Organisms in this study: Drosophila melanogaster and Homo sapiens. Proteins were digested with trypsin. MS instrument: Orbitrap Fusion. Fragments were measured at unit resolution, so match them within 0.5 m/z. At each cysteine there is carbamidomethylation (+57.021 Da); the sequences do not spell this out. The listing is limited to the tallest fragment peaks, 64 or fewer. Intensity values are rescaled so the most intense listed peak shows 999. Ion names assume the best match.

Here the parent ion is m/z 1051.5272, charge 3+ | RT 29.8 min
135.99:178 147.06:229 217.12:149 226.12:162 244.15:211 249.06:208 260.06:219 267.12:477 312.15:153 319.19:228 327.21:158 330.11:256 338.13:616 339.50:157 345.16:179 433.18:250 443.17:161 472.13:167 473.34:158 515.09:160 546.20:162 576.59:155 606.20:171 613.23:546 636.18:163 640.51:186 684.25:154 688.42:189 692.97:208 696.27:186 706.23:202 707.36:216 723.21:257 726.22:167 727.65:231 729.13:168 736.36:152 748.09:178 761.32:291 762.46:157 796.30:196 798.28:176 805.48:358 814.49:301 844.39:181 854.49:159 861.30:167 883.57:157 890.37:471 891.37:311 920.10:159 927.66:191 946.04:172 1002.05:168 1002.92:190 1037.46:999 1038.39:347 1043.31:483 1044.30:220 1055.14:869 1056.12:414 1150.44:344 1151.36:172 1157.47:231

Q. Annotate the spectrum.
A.
147.06 y1
319.19 y3
433.18 y4
217.12 y4^2
546.20 y5
761.32 y7
890.37 y8
1037.46 y9
1150.44 y10
330.11 b3
443.17 b4
1157.47 b10
692.97 b12^2
736.36 b13^2
1002.05 b19^2
312.15 b3-18
814.49 b15-18^2
762.46 y7 isotope
891.37 y8 isotope
1038.39 y9 isotope
1151.36 y10 isotope

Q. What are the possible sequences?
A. ISELNTIRDDINSSSVGNSLFENTLNTAK 99%

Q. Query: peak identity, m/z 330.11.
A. The m/z 330.11 peak is b3, meaning the first 3 residues (ISE), charge 1+.

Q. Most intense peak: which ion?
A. For m/z 1037.46, the assignment is y9: the last 9 residues (FENTLNTAK), charge 1+.

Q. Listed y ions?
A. y1, y3, y4, y5, y7, y8, y9 and y10.